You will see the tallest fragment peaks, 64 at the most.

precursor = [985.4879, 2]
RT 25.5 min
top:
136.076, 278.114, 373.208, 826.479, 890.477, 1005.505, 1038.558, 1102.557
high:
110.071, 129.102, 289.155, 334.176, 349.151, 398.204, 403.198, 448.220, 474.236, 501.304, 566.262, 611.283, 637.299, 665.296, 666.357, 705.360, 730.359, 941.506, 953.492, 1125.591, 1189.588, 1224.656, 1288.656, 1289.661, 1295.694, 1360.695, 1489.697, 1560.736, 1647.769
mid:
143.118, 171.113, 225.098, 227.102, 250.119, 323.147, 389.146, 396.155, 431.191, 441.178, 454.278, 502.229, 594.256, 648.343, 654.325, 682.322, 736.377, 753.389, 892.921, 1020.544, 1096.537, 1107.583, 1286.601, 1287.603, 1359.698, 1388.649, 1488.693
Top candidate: GLYNYAVSPDGKGM[Oxidation]KPEK, 0.99
Formula: C87H136N22O28S | Calculated mass: 1968.9615 Da | Precursor error: -0.1 ppm | Bonds covered: 13 of 17 | Measured neutral mass: 1968.961 Da | Residues whose order the peaks leave open: G1-L2, G11-K12, P16-K18
Fragment matches:
y1-H2O	129.102
immonium Y	136.076
a2	143.118
b2	171.113
b3	334.176
NYA internal	349.151
y3	373.208
PDGK internal	398.204
b4-NH3	431.191
YNY internal	441.178
b4	448.220
y4	501.304
b5-NH3	594.256
b5	611.283
y5	648.343
a6	654.325
b6-NH3	665.296
b6	682.322
y6	705.360
y8-CH4SO	826.479
y8	890.477
y9-CH4SO	941.506
p-CH4SO++	953.492
y9	1005.505
y10-CH4SO	1038.558
y10	1102.557
y11-CH4SO	1125.591
y11	1189.588
y12-CH4SO	1224.656
y12	1288.656
y12 isotope	1289.661
y13-CH4SO	1295.694
y13	1359.698
y13 isotope	1360.695

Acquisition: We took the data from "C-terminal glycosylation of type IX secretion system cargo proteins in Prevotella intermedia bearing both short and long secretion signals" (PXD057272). Sample organism: Prevotella intermedia ATCC 25611 = DSM 20706. Experimental condition: strain: ATCC 25611; medium: brain-heart infusion and tryptic soy broth with hemin, vitamin K and cysteine; time: 24 h growth. The digest was prepared with trypsin. The data come from Orbitrap Fusion Lumos.